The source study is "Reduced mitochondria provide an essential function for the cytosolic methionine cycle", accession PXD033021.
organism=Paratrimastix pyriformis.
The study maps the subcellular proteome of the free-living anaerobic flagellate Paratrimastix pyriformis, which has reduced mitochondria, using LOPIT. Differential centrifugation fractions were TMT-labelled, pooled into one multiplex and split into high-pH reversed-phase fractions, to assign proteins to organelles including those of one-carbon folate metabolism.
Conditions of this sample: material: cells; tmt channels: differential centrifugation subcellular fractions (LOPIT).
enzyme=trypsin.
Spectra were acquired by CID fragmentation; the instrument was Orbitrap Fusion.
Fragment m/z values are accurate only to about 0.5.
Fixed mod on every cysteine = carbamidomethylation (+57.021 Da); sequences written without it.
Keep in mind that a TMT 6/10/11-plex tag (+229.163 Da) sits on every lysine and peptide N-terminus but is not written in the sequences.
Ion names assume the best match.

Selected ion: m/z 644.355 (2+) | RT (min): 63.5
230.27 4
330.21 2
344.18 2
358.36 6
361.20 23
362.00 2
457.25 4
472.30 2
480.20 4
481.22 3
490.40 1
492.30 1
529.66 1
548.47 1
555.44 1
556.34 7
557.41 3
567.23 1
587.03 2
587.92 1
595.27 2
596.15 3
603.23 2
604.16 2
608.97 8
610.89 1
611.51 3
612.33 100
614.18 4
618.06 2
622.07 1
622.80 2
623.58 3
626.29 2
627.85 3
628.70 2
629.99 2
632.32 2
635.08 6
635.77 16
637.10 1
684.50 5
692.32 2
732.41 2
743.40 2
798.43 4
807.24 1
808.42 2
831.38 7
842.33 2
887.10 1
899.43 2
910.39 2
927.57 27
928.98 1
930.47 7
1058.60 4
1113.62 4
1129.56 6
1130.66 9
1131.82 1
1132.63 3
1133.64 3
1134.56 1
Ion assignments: 344.18 is y2-NH3; 358.36 is b1; 361.20 is y2; 362.00 is y2 isotope; 457.25 is b2; 472.30 is y3-H2O; 556.34 is b3; 557.41 is b3 isotope; 684.50 is b4; 798.43 is b5; 831.38 is y6; 899.43 is a6; 927.57 is b6; 930.47 is y7; 1113.62 is b7
Peptide: QVVQNEWR (confidence 99%)
Modified residues: only the fixed ones | Monoisotopic mass: 1286.6934 Da | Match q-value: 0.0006 | Source protein: Calpain-type cysteine protease ADL1 (PAPYR_1190, A0ABQ8USC0) | Position in protein: 1810-1817 | Taxon: Paratrimastix pyriformis | Measured neutral mass: 1286.695 Da | Stretches of unproven order: none